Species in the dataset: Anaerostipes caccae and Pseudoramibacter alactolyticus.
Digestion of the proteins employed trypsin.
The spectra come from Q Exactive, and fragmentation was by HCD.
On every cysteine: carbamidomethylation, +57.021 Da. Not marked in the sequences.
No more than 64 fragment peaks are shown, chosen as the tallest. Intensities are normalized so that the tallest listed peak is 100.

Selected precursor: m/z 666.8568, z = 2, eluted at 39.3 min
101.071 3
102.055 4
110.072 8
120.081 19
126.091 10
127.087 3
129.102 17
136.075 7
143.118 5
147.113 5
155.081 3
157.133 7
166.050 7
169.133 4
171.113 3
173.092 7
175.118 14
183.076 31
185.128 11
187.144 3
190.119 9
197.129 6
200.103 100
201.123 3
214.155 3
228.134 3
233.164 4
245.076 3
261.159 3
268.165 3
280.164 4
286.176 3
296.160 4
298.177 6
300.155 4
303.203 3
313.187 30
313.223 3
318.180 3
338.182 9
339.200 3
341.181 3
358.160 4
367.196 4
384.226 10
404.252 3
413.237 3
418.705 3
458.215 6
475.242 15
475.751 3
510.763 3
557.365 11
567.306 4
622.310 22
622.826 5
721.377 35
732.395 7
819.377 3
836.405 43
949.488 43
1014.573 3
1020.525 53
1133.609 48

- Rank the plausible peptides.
  AQLALDVFHYR [almost certain, 99%]

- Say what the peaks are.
  101.07 immonium Q
110.07 immonium H
120.08 immonium F
136.08 immonium Y
157.13 LA-CO internal
175.12 y1
183.08 b2-NH3
185.13 LA internal
200.10 b2
296.16 b3-NH3
300.16 ALD internal
313.19 b3
338.18 y2
367.20 b4-NH3
384.23 b4
413.24 LALD internal
418.71 y6(2+)
458.22 y3-NH3
475.24 y3
510.76 y8(2+)
567.31 y9(2+)
622.31 y4
622.83 y10-NH3(2+)
721.38 y5
819.38 y6-NH3
836.41 y6
949.49 y7
1020.53 y8
1133.61 y9

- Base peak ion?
  mz=200.103; ion=b2; description=the first 2 residues (AQ), charge 1+

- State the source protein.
  Acetate kinase (ackA, E6MEM9, Pseudoramibacter alactolyticus), residues 297 to 307.

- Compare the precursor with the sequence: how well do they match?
  The m/z calculates to 666.8566, so the error is +0.3 ppm.